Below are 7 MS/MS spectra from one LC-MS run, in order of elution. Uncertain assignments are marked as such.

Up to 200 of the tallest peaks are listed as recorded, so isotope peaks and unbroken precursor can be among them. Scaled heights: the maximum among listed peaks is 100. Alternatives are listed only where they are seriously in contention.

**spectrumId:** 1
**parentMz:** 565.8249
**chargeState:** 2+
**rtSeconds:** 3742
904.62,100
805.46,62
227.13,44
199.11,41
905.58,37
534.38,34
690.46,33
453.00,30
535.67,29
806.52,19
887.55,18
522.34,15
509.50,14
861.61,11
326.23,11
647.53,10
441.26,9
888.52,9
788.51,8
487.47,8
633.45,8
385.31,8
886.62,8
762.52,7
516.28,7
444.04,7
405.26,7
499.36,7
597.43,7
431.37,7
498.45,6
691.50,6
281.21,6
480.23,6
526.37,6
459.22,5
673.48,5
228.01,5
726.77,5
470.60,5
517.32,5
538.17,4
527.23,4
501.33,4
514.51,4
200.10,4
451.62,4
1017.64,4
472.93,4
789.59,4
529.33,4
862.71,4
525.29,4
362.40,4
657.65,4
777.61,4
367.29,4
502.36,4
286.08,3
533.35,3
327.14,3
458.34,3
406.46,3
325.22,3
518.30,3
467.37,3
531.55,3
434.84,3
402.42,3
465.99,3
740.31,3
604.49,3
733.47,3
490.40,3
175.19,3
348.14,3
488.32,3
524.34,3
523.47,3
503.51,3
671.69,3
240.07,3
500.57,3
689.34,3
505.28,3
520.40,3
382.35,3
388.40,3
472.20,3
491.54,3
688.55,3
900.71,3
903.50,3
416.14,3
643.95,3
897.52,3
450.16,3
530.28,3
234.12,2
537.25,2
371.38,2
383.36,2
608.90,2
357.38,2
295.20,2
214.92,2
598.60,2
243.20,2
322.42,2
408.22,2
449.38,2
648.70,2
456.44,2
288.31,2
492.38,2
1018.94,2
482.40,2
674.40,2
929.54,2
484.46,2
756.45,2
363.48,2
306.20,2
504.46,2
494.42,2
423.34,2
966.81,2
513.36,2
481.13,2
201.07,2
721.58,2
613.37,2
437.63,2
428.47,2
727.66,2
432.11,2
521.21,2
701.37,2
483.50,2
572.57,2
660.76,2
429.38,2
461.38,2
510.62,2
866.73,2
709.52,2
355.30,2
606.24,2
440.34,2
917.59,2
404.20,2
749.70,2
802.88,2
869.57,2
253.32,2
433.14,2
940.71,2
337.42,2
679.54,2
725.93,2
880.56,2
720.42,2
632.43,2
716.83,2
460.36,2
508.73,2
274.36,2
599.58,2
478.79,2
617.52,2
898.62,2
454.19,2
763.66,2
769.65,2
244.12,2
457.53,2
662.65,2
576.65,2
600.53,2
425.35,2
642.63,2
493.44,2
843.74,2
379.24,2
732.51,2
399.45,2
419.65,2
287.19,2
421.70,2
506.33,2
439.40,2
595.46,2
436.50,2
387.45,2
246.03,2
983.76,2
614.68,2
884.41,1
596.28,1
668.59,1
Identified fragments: 234.12 [y2], 405.26 [y3], 534.38 [y4], 633.45 [y5], 690.46 [y6], 805.46 [y7], 904.62 [y8], 453.00 [y8++], 1017.64 [y9], 509.50 [y9++], 227.13 [b2], 326.23 [b3], 441.26 [b4], 597.43 [b6], 897.52 [b8], 788.51 [y7-NH3], 887.55 [y8-NH3], 423.34 [b4-H2O], 199.11 [a2], 598.60 [b6 M+1], 691.50 [y6 M+1], 789.59 [y7-NH3 M+1], 806.52 [y7 M+1], 888.52 [y8-NH3 M+1], 898.62 [b8 M+1], 905.58 [y8 M+1]
Suggested sequence: ILVDGVEK[Carbamyl]SK (probable)
Elemental formula: C49H87N13O17
Calculated monoisotopic mass: 1129.6343 Da
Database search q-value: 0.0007
Residues the ladder does not order: S9-K10

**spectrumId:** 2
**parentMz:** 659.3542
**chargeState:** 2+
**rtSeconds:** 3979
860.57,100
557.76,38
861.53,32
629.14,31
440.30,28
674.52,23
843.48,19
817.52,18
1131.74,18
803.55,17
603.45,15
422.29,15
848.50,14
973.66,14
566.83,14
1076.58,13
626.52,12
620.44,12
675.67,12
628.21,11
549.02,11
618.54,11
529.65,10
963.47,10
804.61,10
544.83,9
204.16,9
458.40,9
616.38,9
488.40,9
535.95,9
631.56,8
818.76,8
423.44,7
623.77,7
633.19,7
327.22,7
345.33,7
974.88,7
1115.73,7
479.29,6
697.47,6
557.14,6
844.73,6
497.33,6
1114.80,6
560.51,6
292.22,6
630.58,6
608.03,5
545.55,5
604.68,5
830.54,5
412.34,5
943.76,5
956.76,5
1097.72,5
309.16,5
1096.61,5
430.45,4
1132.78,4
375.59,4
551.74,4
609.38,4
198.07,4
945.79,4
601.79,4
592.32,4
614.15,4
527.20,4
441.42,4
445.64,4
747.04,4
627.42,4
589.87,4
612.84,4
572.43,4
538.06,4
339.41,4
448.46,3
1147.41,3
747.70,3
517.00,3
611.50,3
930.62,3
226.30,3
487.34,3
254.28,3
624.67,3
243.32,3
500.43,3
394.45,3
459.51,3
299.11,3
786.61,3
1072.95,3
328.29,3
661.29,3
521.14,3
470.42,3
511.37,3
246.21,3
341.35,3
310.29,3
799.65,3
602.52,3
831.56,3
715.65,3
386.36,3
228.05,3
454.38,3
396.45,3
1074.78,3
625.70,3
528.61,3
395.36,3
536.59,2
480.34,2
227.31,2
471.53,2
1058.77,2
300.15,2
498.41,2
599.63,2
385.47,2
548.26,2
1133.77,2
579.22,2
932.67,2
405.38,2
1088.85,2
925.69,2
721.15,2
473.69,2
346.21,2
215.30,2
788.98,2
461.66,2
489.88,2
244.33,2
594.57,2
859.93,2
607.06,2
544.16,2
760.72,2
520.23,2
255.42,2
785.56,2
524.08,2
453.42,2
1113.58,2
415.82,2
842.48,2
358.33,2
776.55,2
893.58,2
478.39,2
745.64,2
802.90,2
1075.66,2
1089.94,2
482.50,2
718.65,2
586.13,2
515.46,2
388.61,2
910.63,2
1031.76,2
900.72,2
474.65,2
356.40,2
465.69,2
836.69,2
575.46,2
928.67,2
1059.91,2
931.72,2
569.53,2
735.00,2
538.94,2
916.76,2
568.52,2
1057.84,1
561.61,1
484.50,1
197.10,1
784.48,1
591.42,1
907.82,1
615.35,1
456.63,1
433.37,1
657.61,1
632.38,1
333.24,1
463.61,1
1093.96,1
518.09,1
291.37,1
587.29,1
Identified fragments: 204.16 [y2], 488.40 [y4], 603.45 [y5], 674.52 [y6], 803.55 [y7], 860.57 [y8], 973.66 [y9], 1074.78 [y10], 1131.74 [y11], 345.33 [b4], 458.40 [b5], 830.54 [b9], 470.42 [y4-H2O], 843.48 [y8-NH3], 226.30 [b3-H2O], 440.30 [b5-H2O], 497.33 [b6-H2O], 697.47 [b8-H2O], 557.76 [b11++ or y11-H2O++], 441.42 [b5-H2O M+1], 459.51 [b5 M+1], 498.41 [b6-H2O M+1], 675.67 [y6 M+1], 804.61 [y7 M+1], 831.56 [b9 M+1], 861.53 [y8 M+1], 1075.66 [y10 M+1], 1132.78 [y11 M+1]
Suggested sequence: SVGTLGEADLK[Carbamyl]GK (probable)
Elemental formula: C55H96N16O21
Calculated monoisotopic mass: 1316.6936 Da
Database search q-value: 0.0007
Residues the ladder does not order: S1-V2, L10-K11, G12-K13

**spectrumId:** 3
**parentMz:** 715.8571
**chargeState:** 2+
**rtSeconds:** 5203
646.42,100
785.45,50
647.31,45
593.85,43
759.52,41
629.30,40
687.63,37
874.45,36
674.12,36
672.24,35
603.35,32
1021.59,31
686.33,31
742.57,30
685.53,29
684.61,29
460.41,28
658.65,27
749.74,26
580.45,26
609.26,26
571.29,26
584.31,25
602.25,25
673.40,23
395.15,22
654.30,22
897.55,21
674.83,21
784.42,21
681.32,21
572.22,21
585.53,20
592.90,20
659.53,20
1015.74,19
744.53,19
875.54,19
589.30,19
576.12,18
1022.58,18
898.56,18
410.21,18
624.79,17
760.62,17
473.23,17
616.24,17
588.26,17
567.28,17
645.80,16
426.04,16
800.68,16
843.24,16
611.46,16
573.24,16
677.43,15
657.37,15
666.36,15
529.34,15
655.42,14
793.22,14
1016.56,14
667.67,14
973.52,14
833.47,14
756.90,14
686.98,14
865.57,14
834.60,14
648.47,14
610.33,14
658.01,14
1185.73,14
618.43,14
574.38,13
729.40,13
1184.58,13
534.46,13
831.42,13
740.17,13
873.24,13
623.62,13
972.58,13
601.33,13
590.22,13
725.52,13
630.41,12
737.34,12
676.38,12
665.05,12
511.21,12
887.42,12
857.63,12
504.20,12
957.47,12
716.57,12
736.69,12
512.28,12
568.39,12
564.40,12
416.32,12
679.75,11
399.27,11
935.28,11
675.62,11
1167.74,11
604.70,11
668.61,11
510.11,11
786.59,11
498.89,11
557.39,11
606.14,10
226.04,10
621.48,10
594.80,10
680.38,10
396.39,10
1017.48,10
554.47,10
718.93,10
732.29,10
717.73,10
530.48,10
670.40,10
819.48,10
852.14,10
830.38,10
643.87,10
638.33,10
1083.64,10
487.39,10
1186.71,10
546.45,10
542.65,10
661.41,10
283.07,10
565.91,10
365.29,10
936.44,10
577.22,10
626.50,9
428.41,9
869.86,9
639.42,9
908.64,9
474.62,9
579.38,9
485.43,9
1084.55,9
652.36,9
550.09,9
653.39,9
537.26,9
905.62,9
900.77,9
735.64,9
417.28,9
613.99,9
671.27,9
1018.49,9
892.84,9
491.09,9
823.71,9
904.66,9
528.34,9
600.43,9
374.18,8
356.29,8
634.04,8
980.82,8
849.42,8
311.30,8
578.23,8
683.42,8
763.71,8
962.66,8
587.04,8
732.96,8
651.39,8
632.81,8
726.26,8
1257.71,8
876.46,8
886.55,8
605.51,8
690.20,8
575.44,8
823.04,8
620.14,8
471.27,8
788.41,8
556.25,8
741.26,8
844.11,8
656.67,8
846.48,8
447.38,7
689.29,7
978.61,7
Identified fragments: 460.41 [y3], 589.30 [y4], 646.42 [y5], 759.52 [y6], 874.45 [y7], 1021.59 [y8], 1184.58 [y9], 410.21 [b3], 557.39 [b4], 672.24 [b5], 785.45 [b6], 529.34 [a4], 647.31 [y5 M+1], 760.62 [y6 M+1], 786.59 [b6 M+1], 875.54 [y7 M+1], 1022.58 [y8 M+1]
Suggested sequence: VFYFDIGENK[Carbamyl]R (probable)
Elemental formula: C66H95N17O19
Calculated monoisotopic mass: 1429.6990 Da
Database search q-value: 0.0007
Residues the ladder does not order: V1-F2, N9-R11

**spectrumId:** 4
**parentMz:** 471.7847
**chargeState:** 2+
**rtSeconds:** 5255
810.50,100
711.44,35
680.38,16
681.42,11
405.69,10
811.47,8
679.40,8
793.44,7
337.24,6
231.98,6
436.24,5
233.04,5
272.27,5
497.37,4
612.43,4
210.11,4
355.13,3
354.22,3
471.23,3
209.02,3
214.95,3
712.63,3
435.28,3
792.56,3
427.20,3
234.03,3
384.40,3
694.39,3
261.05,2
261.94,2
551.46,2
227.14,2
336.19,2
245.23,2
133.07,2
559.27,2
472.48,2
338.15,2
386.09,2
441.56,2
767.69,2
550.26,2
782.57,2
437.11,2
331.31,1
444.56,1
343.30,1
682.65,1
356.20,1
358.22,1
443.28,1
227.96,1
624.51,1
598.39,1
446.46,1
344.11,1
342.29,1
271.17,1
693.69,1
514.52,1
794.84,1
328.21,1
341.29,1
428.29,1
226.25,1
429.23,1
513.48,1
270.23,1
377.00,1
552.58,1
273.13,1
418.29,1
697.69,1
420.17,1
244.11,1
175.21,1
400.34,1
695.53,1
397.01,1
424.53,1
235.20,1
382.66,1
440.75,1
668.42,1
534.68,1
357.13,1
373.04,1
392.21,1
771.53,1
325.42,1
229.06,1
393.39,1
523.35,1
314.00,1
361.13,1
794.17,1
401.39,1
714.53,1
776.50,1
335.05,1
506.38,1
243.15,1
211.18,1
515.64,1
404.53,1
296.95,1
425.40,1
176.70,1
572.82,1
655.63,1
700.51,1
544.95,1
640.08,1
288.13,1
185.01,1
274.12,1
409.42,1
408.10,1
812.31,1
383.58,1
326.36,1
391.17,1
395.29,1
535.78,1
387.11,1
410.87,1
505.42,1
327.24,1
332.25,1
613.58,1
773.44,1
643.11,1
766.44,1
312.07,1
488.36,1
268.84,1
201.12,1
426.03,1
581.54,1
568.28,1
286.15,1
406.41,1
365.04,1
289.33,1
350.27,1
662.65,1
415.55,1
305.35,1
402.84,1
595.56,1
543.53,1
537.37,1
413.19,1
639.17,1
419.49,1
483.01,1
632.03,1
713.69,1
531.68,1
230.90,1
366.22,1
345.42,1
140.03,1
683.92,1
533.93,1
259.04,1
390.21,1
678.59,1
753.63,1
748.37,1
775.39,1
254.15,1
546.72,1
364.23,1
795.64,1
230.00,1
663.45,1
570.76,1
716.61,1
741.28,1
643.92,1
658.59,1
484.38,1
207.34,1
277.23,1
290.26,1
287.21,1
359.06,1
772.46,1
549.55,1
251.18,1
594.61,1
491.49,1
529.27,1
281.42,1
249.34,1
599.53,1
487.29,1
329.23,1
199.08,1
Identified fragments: 384.40 [b3], 497.37 [b4], 612.43 [b5], 711.44 [b6], 810.50 [b7], 405.69 [b7++], 694.39 [b6-NH3], 792.56 [b7-H2O], 793.44 [b7-NH3], 613.58 [b5 M+1], 695.53 [b6-NH3 M+1], 712.63 [b6 M+1], 811.47 [b7 M+1]
Suggested sequence: K[Carbamyl]LVLDVVN (favoured) or [Carbamyl]-KLVLDVVN (outside chance)

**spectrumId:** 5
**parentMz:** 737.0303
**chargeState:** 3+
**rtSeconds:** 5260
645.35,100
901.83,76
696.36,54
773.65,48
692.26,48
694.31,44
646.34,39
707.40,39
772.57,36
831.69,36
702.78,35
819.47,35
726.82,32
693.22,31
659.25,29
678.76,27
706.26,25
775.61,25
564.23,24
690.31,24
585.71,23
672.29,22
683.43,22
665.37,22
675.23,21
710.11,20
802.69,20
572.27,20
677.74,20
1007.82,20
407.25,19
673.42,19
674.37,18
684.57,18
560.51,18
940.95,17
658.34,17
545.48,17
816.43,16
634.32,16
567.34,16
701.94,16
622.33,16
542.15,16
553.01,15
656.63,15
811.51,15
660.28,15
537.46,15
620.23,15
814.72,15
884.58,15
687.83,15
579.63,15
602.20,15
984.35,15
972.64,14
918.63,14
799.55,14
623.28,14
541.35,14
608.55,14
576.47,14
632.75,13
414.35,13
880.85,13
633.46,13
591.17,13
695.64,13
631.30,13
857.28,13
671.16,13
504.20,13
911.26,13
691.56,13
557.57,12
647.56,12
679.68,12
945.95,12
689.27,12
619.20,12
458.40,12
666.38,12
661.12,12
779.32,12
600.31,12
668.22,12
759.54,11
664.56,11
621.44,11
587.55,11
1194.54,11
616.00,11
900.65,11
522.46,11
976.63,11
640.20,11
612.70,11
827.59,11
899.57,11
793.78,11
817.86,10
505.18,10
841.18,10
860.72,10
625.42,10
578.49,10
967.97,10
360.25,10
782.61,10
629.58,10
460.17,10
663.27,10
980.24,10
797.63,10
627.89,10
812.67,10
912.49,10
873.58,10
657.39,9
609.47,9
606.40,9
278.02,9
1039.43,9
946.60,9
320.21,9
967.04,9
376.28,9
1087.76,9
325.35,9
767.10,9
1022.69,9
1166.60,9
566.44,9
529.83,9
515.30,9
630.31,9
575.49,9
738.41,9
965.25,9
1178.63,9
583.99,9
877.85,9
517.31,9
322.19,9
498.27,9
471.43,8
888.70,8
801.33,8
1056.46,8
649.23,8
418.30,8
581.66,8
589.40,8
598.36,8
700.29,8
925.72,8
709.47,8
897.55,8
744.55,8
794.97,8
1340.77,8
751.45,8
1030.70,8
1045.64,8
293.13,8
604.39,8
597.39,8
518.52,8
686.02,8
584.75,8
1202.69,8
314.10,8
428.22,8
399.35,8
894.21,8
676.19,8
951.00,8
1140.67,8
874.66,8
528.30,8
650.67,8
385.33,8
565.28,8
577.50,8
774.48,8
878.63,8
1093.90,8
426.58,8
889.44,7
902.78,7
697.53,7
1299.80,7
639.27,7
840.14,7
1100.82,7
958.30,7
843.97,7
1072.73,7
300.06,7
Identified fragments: 645.35 [y5], 744.55 [y6], 918.63 [y8], 696.36 [y12++], 901.83 [y16++], 407.25 [b3], 504.20 [b4], 819.47 [b7], 1178.63 [b10], 831.69 [y7 or b15++]
Suggested sequence: NYEPSEVPFDISSVPK[Carbamyl]ETK (outside chance)

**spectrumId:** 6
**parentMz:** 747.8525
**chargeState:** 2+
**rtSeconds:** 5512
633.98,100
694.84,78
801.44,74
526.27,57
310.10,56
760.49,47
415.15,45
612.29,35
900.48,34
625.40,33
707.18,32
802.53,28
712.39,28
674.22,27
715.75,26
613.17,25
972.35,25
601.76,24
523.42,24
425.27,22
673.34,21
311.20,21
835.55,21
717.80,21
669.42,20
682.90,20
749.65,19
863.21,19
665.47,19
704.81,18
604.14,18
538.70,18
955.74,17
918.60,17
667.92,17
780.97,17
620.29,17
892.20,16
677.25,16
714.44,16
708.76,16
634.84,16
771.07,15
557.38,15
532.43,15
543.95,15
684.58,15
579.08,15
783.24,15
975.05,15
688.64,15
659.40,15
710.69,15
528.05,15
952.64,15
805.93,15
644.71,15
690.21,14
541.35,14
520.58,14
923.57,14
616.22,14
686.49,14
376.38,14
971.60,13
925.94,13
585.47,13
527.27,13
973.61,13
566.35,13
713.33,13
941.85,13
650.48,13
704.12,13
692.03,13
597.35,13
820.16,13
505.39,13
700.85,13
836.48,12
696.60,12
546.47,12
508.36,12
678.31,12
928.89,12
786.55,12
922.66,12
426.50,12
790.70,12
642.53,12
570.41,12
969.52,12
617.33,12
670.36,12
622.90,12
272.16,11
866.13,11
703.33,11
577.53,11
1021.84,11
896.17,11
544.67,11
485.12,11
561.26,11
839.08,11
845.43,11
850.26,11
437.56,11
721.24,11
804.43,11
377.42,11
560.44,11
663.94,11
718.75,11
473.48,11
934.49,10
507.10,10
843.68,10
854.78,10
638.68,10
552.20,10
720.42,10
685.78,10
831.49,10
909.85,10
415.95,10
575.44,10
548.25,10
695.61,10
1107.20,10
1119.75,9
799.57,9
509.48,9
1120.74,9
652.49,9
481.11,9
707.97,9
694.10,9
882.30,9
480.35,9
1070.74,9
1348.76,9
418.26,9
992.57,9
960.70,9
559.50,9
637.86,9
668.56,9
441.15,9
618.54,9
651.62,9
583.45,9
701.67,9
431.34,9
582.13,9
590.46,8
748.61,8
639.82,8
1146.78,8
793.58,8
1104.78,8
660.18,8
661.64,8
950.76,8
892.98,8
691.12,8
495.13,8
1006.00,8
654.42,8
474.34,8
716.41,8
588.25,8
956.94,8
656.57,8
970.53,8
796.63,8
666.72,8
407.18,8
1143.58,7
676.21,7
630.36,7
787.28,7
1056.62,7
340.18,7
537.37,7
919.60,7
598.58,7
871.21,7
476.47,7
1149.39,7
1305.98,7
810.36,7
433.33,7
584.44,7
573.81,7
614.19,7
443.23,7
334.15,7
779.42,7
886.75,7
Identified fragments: 310.10 [y2], 425.27 [y3], 526.27 [y4], 673.34 [y5], 801.44 [y7], 633.98 [y10++], 969.52 [b8], 407.18 [y3-H2O], 676.21 [b5-H2O], 804.43 [b7-H2O], 527.27 [y4 M+1], 802.53 [y7 M+1], 970.53 [b8 M+1]
Suggested sequence: DLFM[Oxidation]K[Carbamyl]AGFTDYK (favoured) or [Carbamyl]-DLFM[Oxidation]KAGFTDYK (outside chance)

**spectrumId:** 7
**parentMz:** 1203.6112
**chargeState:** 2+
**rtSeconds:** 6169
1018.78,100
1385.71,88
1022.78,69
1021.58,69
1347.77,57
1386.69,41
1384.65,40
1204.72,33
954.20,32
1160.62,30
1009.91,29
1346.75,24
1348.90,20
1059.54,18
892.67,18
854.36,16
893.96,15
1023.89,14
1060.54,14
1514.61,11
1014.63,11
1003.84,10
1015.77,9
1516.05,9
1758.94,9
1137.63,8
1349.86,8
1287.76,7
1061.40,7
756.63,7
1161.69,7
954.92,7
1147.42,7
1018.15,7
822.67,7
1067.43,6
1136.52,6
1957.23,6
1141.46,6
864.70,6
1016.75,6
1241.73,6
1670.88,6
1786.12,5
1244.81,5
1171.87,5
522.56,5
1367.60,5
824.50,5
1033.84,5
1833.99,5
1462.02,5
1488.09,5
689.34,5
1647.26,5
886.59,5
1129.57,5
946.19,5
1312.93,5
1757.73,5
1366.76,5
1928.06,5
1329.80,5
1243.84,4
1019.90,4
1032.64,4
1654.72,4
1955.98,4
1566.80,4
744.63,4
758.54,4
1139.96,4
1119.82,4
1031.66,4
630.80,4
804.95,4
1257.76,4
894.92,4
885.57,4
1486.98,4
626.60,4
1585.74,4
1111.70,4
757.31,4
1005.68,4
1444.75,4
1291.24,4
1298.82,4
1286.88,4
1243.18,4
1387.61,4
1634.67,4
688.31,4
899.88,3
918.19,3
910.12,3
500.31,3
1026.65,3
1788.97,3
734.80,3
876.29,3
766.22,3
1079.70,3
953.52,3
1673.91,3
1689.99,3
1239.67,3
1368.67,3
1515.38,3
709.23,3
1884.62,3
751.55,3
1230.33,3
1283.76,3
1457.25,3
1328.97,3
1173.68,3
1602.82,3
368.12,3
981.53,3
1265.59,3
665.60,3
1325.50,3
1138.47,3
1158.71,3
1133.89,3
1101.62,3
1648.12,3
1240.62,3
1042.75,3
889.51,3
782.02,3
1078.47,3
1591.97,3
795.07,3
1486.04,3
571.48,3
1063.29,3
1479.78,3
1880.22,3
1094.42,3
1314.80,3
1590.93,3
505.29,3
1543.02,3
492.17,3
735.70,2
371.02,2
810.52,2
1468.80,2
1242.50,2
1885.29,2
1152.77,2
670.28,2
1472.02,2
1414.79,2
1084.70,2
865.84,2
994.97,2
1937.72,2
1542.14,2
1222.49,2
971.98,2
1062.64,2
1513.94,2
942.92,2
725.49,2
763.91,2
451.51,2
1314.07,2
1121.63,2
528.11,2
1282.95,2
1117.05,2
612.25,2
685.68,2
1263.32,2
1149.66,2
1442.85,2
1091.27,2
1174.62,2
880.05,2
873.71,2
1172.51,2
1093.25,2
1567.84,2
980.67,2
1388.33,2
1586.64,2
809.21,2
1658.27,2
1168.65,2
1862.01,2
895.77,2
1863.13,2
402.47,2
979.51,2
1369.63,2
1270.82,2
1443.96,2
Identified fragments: 892.67 [y8], 1021.58 [y9], 1346.75 [y12], 854.36 [y15++], 757.31 [b8], 1060.54 [b10], 1385.71 [b13], 1514.61 [b14], 1585.74 [b15], 1955.98 [b19], 505.29 [y4-NH3], 1137.63 [y21-H2O++], 1061.40 [b10 M+1], 1386.69 [b13 M+1], 1586.64 [b15 M+1]
Suggested sequence: [Carbamyl]-AAADEAQGFRPLDEASLVAYIR (favoured)

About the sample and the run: The study covers Triticum aestivum and [Pennisetum] glaucum subsp. monodii. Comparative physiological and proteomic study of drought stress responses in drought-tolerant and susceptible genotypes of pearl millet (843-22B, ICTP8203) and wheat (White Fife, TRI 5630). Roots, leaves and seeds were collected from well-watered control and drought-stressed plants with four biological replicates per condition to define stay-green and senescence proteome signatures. Experimental condition: extract: total protein, SDS-PAGE pre-fractionated, in-gel tryptic digest. Protease: trypsin. Spectra were acquired by CID fragmentation; the instrument was LTQ Orbitrap Elite. Fragment masses are of low resolution, good to about 0.5 m/z.